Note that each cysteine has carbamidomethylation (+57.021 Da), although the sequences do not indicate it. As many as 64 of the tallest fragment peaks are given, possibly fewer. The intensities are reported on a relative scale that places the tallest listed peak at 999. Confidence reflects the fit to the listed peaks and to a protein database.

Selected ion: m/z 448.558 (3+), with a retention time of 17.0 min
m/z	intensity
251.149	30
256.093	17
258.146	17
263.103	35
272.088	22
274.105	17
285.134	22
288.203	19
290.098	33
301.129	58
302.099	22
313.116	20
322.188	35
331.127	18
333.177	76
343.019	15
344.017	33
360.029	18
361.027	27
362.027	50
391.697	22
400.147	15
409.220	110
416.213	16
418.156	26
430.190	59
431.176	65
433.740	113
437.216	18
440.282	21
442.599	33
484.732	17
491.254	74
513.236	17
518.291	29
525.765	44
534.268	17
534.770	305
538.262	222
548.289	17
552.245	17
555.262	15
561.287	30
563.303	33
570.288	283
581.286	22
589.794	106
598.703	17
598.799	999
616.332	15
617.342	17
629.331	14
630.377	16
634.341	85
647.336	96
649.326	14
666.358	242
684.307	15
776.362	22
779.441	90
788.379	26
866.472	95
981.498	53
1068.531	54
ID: YLVGNLEQDHR, 0.85
Calculated mass: 1342.6630 Da; Backbone bonds with an ion: 4 of 10; Organism: Myxococcus xanthus; Order not fixed by the main ion series: Y1-L2, G4-L6, Q8-R11
Peak labels:
y4 555.262
y5 684.307
y8²⁺ 484.732
y9²⁺ 534.268

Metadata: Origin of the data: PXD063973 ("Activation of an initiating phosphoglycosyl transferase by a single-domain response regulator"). organism=Myxococcus xanthus DK 1622. Experimental condition: strain: DK1622 background; material: cells. The digesting enzyme was trypsin. MS instrument: Orbitrap Exploris 480 | fragmentation: HCD.